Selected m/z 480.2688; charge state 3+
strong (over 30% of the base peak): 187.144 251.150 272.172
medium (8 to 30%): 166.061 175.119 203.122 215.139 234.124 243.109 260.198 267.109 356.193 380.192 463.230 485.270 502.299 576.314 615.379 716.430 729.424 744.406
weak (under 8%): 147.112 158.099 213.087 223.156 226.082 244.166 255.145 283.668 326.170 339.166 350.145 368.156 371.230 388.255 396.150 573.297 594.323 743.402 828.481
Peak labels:
- 147.112: y1 +K
- 260.198: y2 +L
- 388.255: y3 +Q
- 502.299: y4 +N
- 615.379: y5 +I
- 716.430: y6 +T
- 251.150: b2 +IH
- 380.192: b3 +E
- 594.323: b5 +TI
- 371.230: y3-NH3
- 485.270: y4-NH3
- 463.230: b4-H2O
- 576.314: b5-H2O
- 223.156: a2
- 350.145: internal-HET-H2O
- 356.193: internal-INQ
- 368.156: internal-HET
Peptide call: IHETIETINQLK (99%)
Modifications: none
Chemical formula: C63H107N17O21
Matched intensity: 38%
Protein's organism: Homo sapiens

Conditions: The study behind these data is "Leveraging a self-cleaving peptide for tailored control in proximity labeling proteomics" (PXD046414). Source species: Homo sapiens. Sample conditions: material: cells; extract: streptavidin pull-down of biotinylated proteins. Digested with trypsin. Mass spectrometer used: Q Exactive HF. These are deconvoluted peaks, so an ion of higher charge, the precursor included, can appear at its 1+ m/z.